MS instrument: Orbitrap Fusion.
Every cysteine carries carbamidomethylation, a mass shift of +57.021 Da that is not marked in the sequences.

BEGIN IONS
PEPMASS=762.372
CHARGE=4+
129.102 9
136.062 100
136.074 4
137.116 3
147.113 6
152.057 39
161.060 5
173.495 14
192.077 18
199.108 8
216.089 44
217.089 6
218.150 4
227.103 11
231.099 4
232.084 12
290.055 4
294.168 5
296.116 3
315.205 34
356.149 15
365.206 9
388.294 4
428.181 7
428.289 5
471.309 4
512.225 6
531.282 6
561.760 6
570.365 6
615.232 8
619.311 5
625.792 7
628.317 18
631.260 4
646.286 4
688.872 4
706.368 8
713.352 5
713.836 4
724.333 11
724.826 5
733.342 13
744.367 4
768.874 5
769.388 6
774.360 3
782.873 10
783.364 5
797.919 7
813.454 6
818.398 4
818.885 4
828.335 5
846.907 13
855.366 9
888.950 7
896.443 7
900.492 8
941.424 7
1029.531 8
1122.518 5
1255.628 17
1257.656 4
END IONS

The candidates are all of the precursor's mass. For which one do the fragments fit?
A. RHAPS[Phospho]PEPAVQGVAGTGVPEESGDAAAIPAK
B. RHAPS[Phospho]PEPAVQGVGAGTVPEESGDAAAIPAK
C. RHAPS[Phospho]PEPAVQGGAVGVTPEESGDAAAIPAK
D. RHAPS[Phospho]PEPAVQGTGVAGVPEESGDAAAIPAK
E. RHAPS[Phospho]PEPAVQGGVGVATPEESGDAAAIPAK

D fits best. b and y ions matched: 22 for A, 20 for B, 19 for C, 24 for D and 19 for E.

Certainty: 99%
Explained peaks:
ion	m/z
y3	315.205
y13++	628.317
y13	1255.628
internal PEE	356.149
b17++	846.907
b14++	733.342
b14-H2O++	724.333
internal PE	227.103
b15++	782.873
y1-H2O	129.102
b3	365.206
b7	855.366
y10	900.492
y15++	706.368
internal PE-CO	199.108
y11	1029.531
internal PEESGD	615.232
b17-H3PO4++	797.919
b18++	896.443
b7++	428.181
b11++	625.792
y6	570.365
b16-H3PO4++	769.388
y9	813.454
b5-H3PO4	531.282
b9++	512.225
y1	147.113
b10++	561.760
b10	1122.518
b2	294.168
b15++ 13C	783.364
y4	428.289
b14-NH3++	724.826
y13-H2O++	619.311
y2	218.150
b16++	818.398
b15-NH3++	774.360